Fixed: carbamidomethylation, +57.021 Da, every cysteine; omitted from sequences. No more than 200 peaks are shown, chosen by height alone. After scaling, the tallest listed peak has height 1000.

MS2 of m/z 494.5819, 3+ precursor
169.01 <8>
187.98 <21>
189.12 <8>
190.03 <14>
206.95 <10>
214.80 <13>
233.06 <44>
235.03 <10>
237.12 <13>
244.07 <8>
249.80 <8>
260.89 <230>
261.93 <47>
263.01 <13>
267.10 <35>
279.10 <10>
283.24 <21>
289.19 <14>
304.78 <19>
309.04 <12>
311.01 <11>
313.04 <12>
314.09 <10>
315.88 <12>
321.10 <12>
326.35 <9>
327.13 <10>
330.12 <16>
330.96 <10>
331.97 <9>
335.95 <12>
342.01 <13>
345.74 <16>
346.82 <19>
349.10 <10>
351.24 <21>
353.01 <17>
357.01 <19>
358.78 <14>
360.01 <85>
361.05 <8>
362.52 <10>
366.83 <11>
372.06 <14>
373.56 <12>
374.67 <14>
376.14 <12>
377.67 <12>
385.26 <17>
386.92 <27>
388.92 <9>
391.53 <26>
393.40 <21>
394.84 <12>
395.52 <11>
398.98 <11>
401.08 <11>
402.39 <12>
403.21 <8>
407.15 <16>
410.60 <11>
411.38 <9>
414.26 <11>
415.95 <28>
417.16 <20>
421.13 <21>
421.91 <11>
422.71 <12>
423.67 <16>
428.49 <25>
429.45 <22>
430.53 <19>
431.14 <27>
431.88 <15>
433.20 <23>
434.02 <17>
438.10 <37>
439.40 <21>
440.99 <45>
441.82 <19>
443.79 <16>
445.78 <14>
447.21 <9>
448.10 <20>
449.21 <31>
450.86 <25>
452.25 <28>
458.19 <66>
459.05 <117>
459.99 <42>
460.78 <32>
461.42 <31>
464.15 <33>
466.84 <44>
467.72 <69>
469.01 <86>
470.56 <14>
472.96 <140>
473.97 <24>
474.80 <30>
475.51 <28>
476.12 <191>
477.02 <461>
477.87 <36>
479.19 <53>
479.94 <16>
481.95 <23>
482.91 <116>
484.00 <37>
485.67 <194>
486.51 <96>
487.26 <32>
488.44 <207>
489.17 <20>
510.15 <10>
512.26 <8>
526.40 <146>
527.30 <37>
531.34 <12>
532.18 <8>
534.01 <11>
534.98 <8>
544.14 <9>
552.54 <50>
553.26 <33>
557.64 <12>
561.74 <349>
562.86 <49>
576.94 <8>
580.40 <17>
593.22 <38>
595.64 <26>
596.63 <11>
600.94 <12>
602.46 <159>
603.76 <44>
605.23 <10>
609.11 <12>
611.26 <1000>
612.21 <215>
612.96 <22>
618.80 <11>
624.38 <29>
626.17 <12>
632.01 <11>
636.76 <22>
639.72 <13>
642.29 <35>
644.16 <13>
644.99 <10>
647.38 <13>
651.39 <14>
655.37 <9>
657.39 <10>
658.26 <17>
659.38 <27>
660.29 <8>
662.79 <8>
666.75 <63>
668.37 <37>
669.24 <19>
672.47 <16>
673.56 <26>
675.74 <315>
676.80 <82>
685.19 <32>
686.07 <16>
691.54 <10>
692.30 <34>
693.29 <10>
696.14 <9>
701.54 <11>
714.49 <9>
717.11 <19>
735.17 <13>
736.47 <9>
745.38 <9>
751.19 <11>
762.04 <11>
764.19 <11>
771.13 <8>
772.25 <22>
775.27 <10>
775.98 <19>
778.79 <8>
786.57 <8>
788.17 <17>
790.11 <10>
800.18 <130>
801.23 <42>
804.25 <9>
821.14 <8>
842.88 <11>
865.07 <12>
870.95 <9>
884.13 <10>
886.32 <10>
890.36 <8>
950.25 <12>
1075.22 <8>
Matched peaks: y4 at 458.19, y6 at 692.30, y8(2+) at 476.12, y9(2+) at 526.40, y10(2+) at 561.74, y11(2+) at 611.26, y12(2+) at 675.74, b2 at 260.89, b3 at 360.01, b4 at 431.14, b12(2+) at 668.37, a2 at 233.06, precursor-18(3+) at 488.44, b3+i at 361.05, y6+i at 693.29
Interpretation: MEVATEEPHTPIK
Confidence: secure
Next best: n/a
Modifications: none; Chemical formula: C64H104N16O22S; Calculated mass: 1480.7232 Da; Error: +0.5 ppm; Explained intensity: 36%; Bonds covered: 8 of 12; Observed mass: 1480.724 Da; Residues whose order the peaks leave open: P8-H9, T10-I12

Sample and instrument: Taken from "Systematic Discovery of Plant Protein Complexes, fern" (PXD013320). organism=Ceratopteris richardii. Sample conditions: run type: fraction series; material: frond extract; extract: native extract, size exclusion chromatography. The protease here was trypsin. Instrument of acquisition: Orbitrap Fusion. Low-resolution MS/MS; allow 0.5 m/z on fragment masses.